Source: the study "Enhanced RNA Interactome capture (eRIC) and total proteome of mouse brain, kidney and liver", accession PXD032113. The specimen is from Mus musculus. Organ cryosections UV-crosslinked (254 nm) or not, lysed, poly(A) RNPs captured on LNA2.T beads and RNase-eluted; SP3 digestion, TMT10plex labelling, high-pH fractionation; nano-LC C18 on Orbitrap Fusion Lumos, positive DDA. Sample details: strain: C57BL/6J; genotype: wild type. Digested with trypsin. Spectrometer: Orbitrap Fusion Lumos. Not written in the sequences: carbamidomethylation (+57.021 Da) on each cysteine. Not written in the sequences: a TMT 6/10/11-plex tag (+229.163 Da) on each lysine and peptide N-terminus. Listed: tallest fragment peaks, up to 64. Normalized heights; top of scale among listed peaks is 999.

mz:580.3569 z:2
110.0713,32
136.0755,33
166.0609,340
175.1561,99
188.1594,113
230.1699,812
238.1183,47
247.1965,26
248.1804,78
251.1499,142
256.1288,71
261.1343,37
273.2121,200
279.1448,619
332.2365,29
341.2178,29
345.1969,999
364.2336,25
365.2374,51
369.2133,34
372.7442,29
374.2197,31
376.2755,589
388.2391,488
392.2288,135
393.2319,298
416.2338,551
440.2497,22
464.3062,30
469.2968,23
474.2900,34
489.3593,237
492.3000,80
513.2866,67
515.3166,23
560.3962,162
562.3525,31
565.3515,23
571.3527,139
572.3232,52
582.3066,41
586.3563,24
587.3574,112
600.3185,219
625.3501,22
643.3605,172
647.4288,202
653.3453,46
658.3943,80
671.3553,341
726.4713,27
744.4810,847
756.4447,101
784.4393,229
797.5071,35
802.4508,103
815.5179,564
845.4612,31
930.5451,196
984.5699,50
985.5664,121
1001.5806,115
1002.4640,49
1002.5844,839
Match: DAPSALK, probability 99%
Monoisotopic mass: 1158.7014 Da | Mass error: -1.9 ppm | Cleavages seen: 6 of 6 | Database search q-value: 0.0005 | Order not shown by the fragments: none
Fragment matches:
110.0713,32 (?)
136.0755,33 (?)
166.0609,340 (?)
175.1561,99 (?)
188.1594,113 (?)
230.1699,812 (intact tag)
238.1183,47 (internal-APS-H2O)
247.1965,26 (?)
248.1804,78 (?)
251.1499,142 (?)
256.1288,71 (internal-APS)
261.1343,37 (?)
273.2121,200 (?)
279.1448,619 (?)
332.2365,29 (?)
341.2178,29 (?)
345.1969,999 (b_1)
364.2336,25 (y_5-NH3++)
365.2374,51 (?)
369.2133,34 (internal-PSAL)
372.7442,29 (y_5++)
374.2197,31 (?)
376.2755,589 (y_1)
388.2391,488 (a_2)
392.2288,135 (?)
393.2319,298 (?)
416.2338,551 (b_2)
440.2497,22 (?)
464.3062,30 (?)
469.2968,23 (?)
474.2900,34 (?)
489.3593,237 (y_2)
492.3000,80 (?)
513.2866,67 (b_3)
515.3166,23 (?)
560.3962,162 (y_3)
562.3525,31 (?)
565.3515,23 (?)
571.3527,139 (precursor-H2O++)
572.3232,52 (a_4)
582.3066,41 (b_4-H2O)
586.3563,24 (?)
587.3574,112 (?)
600.3185,219 (b_4)
625.3501,22 (?)
643.3605,172 (a_5)
647.4288,202 (y_4)
653.3453,46 (b_5-H2O)
658.3943,80 (?)
671.3553,341 (b_5)
726.4713,27 (y_5-H2O)
744.4810,847 (y_5)
756.4447,101 (a_6)
784.4393,229 (b_6)
797.5071,35 (y_6-H2O)
802.4508,103 (?)
815.5179,564 (y_6)
845.4612,31 (?)
930.5451,196 (?)
984.5699,50 (?)
985.5664,121 (?)
1001.5806,115 (?)
1002.4640,49 (?)
1002.5844,839 (?)